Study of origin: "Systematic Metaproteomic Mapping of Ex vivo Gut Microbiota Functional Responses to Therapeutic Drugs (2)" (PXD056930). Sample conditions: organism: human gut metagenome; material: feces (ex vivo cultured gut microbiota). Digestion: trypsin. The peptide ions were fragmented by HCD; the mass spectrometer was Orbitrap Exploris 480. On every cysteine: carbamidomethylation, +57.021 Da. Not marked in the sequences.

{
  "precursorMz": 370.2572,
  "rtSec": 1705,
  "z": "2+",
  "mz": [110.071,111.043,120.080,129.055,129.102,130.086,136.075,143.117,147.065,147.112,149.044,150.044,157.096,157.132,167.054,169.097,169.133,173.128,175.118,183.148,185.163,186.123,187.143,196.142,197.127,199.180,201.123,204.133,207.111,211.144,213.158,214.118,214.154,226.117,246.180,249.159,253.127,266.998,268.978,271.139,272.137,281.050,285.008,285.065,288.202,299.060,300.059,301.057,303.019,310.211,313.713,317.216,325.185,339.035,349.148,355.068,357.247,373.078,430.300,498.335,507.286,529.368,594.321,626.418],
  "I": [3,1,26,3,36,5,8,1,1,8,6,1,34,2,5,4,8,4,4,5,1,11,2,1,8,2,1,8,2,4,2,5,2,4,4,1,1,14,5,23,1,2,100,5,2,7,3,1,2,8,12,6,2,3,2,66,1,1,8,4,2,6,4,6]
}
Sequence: LPVLIGK, 85%
Calculated monoisotopic mass: 738.5004 Da
Fragment annotation: y1 (147.112), y2 (204.133), y3 (317.216), y4 (430.300), y5 (529.368), y6 (626.418), y6++ (313.713), b2 (211.144), b3 (310.211), y1-H2O (129.102), y1-NH3 (130.086), y2-H2O (186.123), a2 (183.148)